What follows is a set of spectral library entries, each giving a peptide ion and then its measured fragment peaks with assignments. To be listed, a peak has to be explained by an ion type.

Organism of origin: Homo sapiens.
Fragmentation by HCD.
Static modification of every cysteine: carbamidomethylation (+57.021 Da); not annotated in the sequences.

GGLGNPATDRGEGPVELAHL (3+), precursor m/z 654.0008
110.072 / 258 [immonium H]
143.118 / 25 [int GL-CO]
171.113 / 42 [int GL]
172.071 / 23 [int GN]
209.104 / 49 [int AH]
228.134 / 81 [b3]
251.150 / 59 [y2-H2O]
257.160 / 31 [a4]
269.161 / 396 [y2]
285.156 / 98 [b4]
322.189 / 27 [y3-H2O]
340.198 / 94 [y3]
371.202 / 25 [a5]
381.188 / 36 [b5-H2O]
382.171 / 107 [b5-NH3]
399.198 / 48 [b5]
453.283 / 53 [y4]
541.271 / 39 [int PATDR]
582.325 / 45 [y5]
589.318 / 36 [y11^2+]
646.832 / 26 [y12^2+]
647.994 / 30 [p-H2O^3+]
697.355 / 87 [y13^2+]
732.875 / 113 [y14^2+]
772.394 / 70 [y15-H2O^2+]
772.894 / 82 [y15-NH3^2+]
781.402 / 1000 [y15^2+]
835.461 / 36 [y8]
838.421 / 117 [y16^2+]
857.934 / 26 [y17-H2O^2+]
866.934 / 270 [y17^2+]
1393.695 / 29 [y13]
Reliability: very strong

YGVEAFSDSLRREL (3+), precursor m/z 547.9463
102.055 / 26 [immonium E]
120.081 / 138 [immonium F]
129.102 / 95 [int GV-CO]
136.076 / 1000 [immonium Y]
157.097 / 55 [int GV]
173.092 / 18 [int EA-CO]
191.117 / 28 [int AF-CO]
193.097 / 89 [a2]
201.087 / 30 [int EA]
201.123 / 57 [int SL]
219.112 / 15 [int AF]
221.092 / 309 [b2]
229.118 / 48 [int VE]
286.139 / 40 [int GVE]
300.154 / 22 [int VEA]
320.160 / 44 [b3]
357.177 / 17 [int GVEA]
387.235 / 238 [y6^2+]
417.243 / 23 [y3]
444.749 / 14 [y7^2+]
488.264 / 55 [y8^2+]
542.273 / 32 [p-NH3^3+]
553.285 / 20 [y9-NH3^2+]
556.317 / 17 [y4-NH3]
561.798 / 173 [y9^2+]
588.804 / 13 [y10-NH3^2+]
597.317 / 536 [y10^2+]
652.832 / 112 [y11-H2O^2+]
661.838 / 735 [y11^2+]
711.372 / 292 [y12^2+]
730.877 / 38 [y13-H2O^2+]
739.882 / 890 [y13^2+]
756.434 / 30 [y6-NH3]
773.465 / 31 [y6]
871.465 / 34 [y7-NH3]
958.496 / 73 [y8-NH3]
1105.559 / 31 [y9-NH3]
1176.603 / 23 [y10-NH3]
Reliability: very strong

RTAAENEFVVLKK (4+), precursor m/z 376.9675
102.056 / 521 [immonium E]
112.087 / 103 [immonium R-NH3]
120.081 / 949 [immonium F]
129.103 / 927 [y1-H2O]
130.086 / 211 [y1-NH3]
147.113 / 364 [y1]
171.149 / 118 [int VV-CO]
199.144 / 73 [int VV]
216.098 / 99 [int EN-CO]
219.150 / 133 [int FV-CO]
226.082 / 130 [int EN-H2O]
240.146 / 74 [b2-H2O]
242.186 / 233 [int LK]
244.093 / 57 [int EN]
247.145 / 157 [int FV]
257.197 / 69 [y2-H2O]
258.157 / 176 [b2]
275.208 / 237 [y2]
301.199 / 421 [a3]
329.193 / 1000 [b3]
372.236 / 462 [a4]
388.292 / 253 [y3]
400.231 / 807 [b4]
422.769 / 65 [y7-H2O^2+]
487.361 / 331 [y4]
501.279 / 102 [a5]
529.274 / 174 [b5]
586.429 / 182 [y5]
643.318 / 77 [b6]
733.497 / 105 [y6]
Reliability: very strong